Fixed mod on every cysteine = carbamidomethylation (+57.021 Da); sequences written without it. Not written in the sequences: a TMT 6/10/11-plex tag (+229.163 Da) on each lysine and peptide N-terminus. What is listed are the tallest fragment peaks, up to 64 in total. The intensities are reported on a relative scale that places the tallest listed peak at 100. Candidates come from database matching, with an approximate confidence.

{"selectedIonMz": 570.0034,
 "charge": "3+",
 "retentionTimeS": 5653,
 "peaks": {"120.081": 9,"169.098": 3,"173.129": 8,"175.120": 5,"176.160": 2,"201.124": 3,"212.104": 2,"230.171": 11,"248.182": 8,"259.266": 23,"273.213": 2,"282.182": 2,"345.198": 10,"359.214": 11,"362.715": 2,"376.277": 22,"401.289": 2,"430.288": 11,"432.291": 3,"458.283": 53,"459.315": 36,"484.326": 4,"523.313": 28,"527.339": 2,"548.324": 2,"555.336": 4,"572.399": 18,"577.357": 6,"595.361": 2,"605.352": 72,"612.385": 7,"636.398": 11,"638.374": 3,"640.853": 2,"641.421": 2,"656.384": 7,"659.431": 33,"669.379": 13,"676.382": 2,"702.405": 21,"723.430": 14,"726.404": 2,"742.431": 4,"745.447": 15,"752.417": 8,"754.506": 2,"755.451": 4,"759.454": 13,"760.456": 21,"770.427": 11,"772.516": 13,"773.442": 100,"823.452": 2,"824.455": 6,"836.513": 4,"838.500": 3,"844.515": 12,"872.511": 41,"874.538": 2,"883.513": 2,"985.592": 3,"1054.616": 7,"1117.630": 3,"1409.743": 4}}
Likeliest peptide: DIFPAVLSLM(+15.99)K
How sure: fairly high
Not ruled out: none
Modified residues: oxidation on M10 | Error: -9.5 ppm | Matched intensity: 74% | Bonds covered: 10 of 10 | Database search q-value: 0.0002 | Source protein: (R,R)-butanediol dehydrogenase (bdhA, O34788) | Observed mass: 1706.988 Da
Fragment ions: 376.277 -> y1, 523.313 -> y2, 636.398 -> y3, 723.430 -> y4, 836.513 -> y5, 345.198 -> b1, 458.283 -> b2, 605.352 -> b3, 702.405 -> b4, 773.442 -> b5, 872.511 -> b6, 985.592 -> b7, 459.315 -> y2-CH4SO, 572.399 -> y3-CH4SO, 659.431 -> y4-CH4SO, 772.516 -> y5-CH4SO, 1054.616 -> b8-H2O, 430.288 -> a2, 577.357 -> a3, 745.447 -> a5, 844.515 -> a6, 169.098 -> int PA, 173.129 -> int LS-CO, 201.124 -> int LS, 120.081 -> imm F, 230.171 -> whole tag
Another precursor seems to contribute: EVPNTLFQM(+15.99)LLR/3 at m/z 569.32, with 175.120 -> y1, 401.289 -> y3, 548.324 -> y4, 555.336 -> b3, 669.379 -> b4, 676.382 -> y5, 770.427 -> b5, 823.452 -> y6, 883.513 -> b6

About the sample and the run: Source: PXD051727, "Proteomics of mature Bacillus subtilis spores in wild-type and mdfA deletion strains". Sample source (organism): Bacillus subtilis PY79. Sample conditions: strain: PY79; material: mature spores; extract: high pH reversed-phase peptide fraction; fraction: 7. The digest was prepared with trypsin. Tandem mass spectra were obtained on Orbitrap Fusion.